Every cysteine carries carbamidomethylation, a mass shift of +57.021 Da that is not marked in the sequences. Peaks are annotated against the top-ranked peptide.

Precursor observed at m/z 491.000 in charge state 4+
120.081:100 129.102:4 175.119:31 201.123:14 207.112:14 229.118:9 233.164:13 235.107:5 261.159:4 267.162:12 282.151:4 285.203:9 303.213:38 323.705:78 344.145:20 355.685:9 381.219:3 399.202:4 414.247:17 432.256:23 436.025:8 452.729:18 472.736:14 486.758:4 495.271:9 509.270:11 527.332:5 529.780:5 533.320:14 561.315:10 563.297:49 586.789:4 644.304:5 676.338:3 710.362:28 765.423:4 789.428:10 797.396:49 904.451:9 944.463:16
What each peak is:
mz,ion
175.119,y1 +R
303.213,y2 +K
432.256,y3 +Q[+0.9840]
563.297,y4 +M
282.151,y4 2+
710.362,y5 +F
355.685,y5 2+
797.396,y6 +S
399.202,y6 2+
944.463,y7 +F
472.736,y7 2+
586.789,y9 2+ +DL
644.304,y10 2+ +D
285.203,b2 +RK
414.247,b3 +E
561.315,b4 +F
789.428,b6 +LD
904.451,b7 +D
452.729,b7 2+
509.270,b8 2+ +L
533.320,a4
201.123,int LD-CO
207.112,int FS-CO
229.118,int LD
233.164,int FL-CO
235.107,int FS
261.159,int FL
344.145,int LDD
120.081,imm. F
Best hit: RKEFLDDLFSFMQ[+0.9840]KR
ID confidence: 0.90
PTMs: deamidation on Q13; Calculated monoisotopic mass: 1959.9877 Da; Measured neutral mass: 1959.971 Da; Stretches of unproven order: R1-K2

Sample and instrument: The origin of the sample is Homo sapiens. The digestion used trypsin. Fragmentation mode: HCD.